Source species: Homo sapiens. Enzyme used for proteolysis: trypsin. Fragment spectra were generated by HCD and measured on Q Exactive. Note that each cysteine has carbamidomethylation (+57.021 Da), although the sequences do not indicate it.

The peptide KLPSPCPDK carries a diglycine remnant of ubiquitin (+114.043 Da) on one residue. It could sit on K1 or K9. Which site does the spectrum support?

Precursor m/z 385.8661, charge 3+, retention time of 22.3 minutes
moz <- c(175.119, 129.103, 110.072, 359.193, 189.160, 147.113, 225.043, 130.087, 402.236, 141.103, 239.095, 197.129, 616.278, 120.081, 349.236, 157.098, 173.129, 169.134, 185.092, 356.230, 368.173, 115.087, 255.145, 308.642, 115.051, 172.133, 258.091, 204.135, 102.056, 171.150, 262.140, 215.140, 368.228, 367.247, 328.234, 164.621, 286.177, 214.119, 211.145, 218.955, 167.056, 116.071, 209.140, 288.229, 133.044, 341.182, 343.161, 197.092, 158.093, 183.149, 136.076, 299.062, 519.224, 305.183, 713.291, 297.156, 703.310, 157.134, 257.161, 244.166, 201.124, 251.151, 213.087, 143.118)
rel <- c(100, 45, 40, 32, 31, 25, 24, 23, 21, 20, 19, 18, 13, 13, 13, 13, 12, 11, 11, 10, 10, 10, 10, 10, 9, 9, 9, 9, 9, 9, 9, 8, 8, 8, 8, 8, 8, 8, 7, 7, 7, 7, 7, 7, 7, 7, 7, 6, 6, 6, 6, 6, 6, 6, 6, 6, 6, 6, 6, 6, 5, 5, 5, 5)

Site = K1; peptide = K[GG]LPSPCPDK. Looking at y1 at 147.113, y3 at 359.193 and y5 at 616.278, the match is with K1, not with K9.

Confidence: 99%
Assignments:
147.113: y1
262.140: y2
359.193: y3
519.224: y4
616.278: y5
308.642: y5++
703.310: y6
356.230: b2
129.103: y1-H2O
130.087: y1-NH3
341.182: y3-H2O
328.234: a2
133.044: Imm-C(cam)